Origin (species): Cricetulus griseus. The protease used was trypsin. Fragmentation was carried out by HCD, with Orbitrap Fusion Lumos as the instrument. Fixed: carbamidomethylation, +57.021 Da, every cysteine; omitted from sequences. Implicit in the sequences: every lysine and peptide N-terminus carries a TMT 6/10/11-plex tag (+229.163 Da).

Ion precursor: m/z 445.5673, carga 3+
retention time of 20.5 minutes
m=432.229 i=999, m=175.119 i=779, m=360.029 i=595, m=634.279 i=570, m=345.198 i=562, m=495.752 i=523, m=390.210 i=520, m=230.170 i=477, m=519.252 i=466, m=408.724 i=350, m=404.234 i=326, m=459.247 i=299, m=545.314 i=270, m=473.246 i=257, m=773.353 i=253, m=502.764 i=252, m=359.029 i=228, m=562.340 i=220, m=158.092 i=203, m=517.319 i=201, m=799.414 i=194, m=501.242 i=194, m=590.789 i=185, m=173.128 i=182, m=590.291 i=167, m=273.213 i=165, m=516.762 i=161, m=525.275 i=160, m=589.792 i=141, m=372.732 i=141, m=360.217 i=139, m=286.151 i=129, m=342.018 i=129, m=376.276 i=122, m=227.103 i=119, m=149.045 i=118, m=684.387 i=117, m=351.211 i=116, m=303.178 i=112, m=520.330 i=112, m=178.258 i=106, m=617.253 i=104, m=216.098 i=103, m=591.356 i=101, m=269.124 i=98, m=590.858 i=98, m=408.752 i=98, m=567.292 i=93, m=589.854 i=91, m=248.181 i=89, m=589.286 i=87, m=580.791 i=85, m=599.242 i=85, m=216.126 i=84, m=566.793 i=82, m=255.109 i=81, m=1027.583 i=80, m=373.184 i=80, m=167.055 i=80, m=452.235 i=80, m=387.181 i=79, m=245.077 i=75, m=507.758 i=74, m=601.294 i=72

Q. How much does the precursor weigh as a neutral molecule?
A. 1333.680 Da, from (m/z − 1.00728) × 3.

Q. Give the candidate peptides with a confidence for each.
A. DSLRDESQR
ID confidence: 0.99

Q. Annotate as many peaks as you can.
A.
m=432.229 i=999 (b2), m=175.119 i=779 (y1), m=360.029 i=595 (?), m=634.279 i=570 (y5), m=345.198 i=562 (b1), m=495.752 i=523 (y8^2), m=390.210 i=520 (y3), m=230.170 i=477 (intact tag), m=519.252 i=466 (y4), m=408.724 i=350 (b5^2), m=404.234 i=326 (a2), m=459.247 i=299 (?), m=545.314 i=270 (b3), m=473.246 i=257 (b6^2), m=773.353 i=253 (y6-NH3), m=502.764 i=252 (?), m=359.029 i=228 (?), m=562.340 i=220 (?), m=158.092 i=203 (y1-NH3), m=517.319 i=201 (a3), m=799.414 i=194 (b5-NH3), m=501.242 i=194 (y4-H2O), m=590.789 i=185 (?), m=173.128 i=182 (?), m=590.291 i=167 (?), m=273.213 i=165 (?), m=516.762 i=161 (b7^2), m=525.275 i=160 (?), m=589.792 i=141 (?), m=372.732 i=141 (?), m=360.217 i=139 (?), m=286.151 i=129 (y2-NH3), m=342.018 i=129 (?), m=376.276 i=122 (?), m=227.103 i=119 (?), m=149.045 i=118 (?), m=684.387 i=117 (b4-NH3), m=351.211 i=116 (b4^2), m=303.178 i=112 (y2), m=520.330 i=112 (?), m=178.258 i=106 (?), m=617.253 i=104 (y5-NH3), m=216.098 i=103 (SQ internal), m=591.356 i=101 (?), m=269.124 i=98 (?), m=590.858 i=98 (?), m=408.752 i=98 (?), m=567.292 i=93 (?), m=589.854 i=91 (?), m=248.181 i=89 (?), m=589.286 i=87 (?), m=580.791 i=85 (b8^2), m=599.242 i=85 (?), m=216.126 i=84 (?), m=566.793 i=82 (?), m=255.109 i=81 (?), m=1027.583 i=80 (?), m=373.184 i=80 (y3-NH3), m=167.055 i=80 (?), m=452.235 i=80 (y7^2), m=387.181 i=79 (y6-NH3^2), m=245.077 i=75 (DE internal), m=507.758 i=74 (b7-H2O^2), m=601.294 i=72 (?)

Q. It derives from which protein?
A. Coiled-coil domain-containing protein 43 (I79_011599, G3HLK9), residues 286 to 294 (other genes whose proteins hold it: 3).

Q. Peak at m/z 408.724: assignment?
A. That peak, m/z 408.724, is b5^2: the first 5 residues (DSLRD), charge 2+.

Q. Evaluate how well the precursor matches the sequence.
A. The m/z should be 445.5669 in theory, so the error is +0.9 ppm.

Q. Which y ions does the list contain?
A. y1, y2, y3, y4, y5, y7 and y8.